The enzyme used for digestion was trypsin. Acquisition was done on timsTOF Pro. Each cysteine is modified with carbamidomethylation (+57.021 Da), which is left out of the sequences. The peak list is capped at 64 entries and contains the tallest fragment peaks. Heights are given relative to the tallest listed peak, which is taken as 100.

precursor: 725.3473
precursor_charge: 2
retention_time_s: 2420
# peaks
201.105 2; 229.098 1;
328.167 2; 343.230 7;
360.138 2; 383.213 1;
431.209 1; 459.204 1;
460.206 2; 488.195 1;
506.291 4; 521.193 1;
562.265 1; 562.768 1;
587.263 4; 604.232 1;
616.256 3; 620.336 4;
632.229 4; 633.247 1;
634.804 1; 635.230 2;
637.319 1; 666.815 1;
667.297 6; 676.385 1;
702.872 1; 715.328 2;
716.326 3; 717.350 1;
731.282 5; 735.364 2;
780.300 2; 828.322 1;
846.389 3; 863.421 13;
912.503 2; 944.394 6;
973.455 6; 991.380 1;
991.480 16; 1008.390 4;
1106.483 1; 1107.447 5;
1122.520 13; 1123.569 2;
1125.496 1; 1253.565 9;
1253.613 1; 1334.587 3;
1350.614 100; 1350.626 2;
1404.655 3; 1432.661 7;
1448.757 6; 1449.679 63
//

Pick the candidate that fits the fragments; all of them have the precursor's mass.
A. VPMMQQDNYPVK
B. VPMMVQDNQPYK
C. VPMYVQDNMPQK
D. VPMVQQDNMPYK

A, which is VPMMQQDNYPVK.

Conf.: firm
Fragment assignments:
- y3, 343.230
- y4, 506.291
- y5, 620.336
- y6, 735.364
- y7, 863.421
- y8, 991.480
- y9, 1122.520
- y10, 1253.565
- y11, 1350.614
- b3, 328.167
- b4, 459.204
- b5, 587.263
- b6, 715.328
- b8, 944.394
- b9, 1107.447
- y6-H2O, 717.350
- y7-NH3, 846.389
- y8-H2O, 973.455
- y11-H2O^2, 666.815
- y11-NH3^2, 667.297
- a4, 431.209
- precursor-H2O^2, 716.326
- precursor, 1449.679
- PM-CO internal, 201.105
- PM internal, 229.098
- PMM internal, 360.138
- PMMQ internal, 488.195
- QDNY internal, 521.193
- PMMQQ internal, 616.256
- PMMQQD internal, 731.282